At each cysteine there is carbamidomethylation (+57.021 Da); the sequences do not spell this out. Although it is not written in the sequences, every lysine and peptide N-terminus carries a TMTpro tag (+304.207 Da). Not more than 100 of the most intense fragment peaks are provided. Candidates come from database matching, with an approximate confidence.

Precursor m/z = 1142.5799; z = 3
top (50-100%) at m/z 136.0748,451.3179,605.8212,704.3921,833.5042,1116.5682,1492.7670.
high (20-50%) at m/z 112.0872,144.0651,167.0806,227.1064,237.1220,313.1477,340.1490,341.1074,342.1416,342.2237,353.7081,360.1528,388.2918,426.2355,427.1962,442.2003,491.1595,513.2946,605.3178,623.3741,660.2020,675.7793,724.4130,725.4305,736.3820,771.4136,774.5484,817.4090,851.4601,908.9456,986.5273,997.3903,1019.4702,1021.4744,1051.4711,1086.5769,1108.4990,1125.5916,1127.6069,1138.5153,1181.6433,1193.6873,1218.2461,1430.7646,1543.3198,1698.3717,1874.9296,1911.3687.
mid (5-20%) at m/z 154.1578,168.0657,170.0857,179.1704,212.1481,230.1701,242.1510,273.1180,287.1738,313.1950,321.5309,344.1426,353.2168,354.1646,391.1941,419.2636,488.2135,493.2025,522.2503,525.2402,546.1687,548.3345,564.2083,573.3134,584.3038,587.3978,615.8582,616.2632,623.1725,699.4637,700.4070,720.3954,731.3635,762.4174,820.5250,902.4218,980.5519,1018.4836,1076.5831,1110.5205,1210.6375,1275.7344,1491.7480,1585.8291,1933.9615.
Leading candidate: NGEVFYLTYTPEDVEGNVQLETGDK
Confidence in the match: 90%
Elemental formula: C140[13C]14H235N31[15N]4O52 | Monoisotopic mass: 3424.7171 Da | Share of listed intensity explained: 22% | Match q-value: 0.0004 | Protein: Cold shock domain-containing protein E1 (CSDE1, O75534) | Stretches of unproven order: G2-E3, Y6-L7, T8-T10, P11-N17, V18-E21, G23-D24
Peak identities:
- y1, 451.3179
- y3, 623.3741
- y4, 724.4130
- y8, 1193.6873
- y15, 1933.9615
- b1, 419.2636
- b3, 605.3178
- b4, 704.3921
- b5, 851.4601
- b7, 1127.6069
- b10, 1492.7670
- y2-H2O, 548.3345
- y4-H2O++, 353.7081
- y7-H2O, 1076.5831
- b8-H2O, 1210.6375
- Imm-Y, 136.0748

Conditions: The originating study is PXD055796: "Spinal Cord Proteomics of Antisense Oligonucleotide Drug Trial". In terms of species, the sample is from Homo sapiens. Protease for the digest: trypsin. The spectra come from Orbitrap Astral, and fragmentation was by HCD.